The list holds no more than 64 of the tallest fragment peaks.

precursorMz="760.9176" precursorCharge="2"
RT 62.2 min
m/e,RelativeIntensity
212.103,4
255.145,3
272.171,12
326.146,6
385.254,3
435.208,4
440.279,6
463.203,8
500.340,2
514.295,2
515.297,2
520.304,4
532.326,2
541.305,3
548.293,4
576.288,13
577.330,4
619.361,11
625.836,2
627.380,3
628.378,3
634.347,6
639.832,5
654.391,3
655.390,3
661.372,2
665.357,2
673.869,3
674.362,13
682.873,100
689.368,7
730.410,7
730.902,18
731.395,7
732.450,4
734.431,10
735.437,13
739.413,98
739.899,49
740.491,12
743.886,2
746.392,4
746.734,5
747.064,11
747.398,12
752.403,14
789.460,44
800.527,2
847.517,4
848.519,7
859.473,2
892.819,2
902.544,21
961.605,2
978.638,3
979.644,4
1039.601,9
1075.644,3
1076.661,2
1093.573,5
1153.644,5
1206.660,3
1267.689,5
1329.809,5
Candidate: (carb)-LPNNHIGISFIPR
Confidence in the match: very high
PTMs: carbamylation on the N-terminus; Chemical formula: C69H109N21O18; Matched intensity: 46%; Backbone bonds with an ion: 11 of 12; Residues the ladder does not order: G7-I8
Annotated peaks: int(PN) at 212.103, y2-17 at 255.145, y2 at 272.171, int(PNN) at 326.146, y3 at 385.254, int(PNNH) at 463.203, y4-17 at 515.297, y9(2+) at 520.304, y4 at 532.326, int(PNNHI) at 576.288, y10(2+) at 577.330, y5 at 619.361, y11-17(2+) at 625.836, y11(2+) at 634.347, b12-17(2+) at 665.357, b12(2+) at 673.869, y12-17(2+) at 674.362, y12(2+) at 682.873, precursor-17(2+) at 752.403, y7 at 789.460, y8 at 902.544, y9 at 1039.601, y10 at 1153.644, y11 at 1267.689

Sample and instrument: The sample is from Homo sapiens. Experimental condition: strain: BT-474; material: cultured breast cancer cells; extract: full proteome, hydrophilic strong anion exchange fractionation; fraction: 1. The digest was prepared with trypsin. Fragmentation technique: HCD.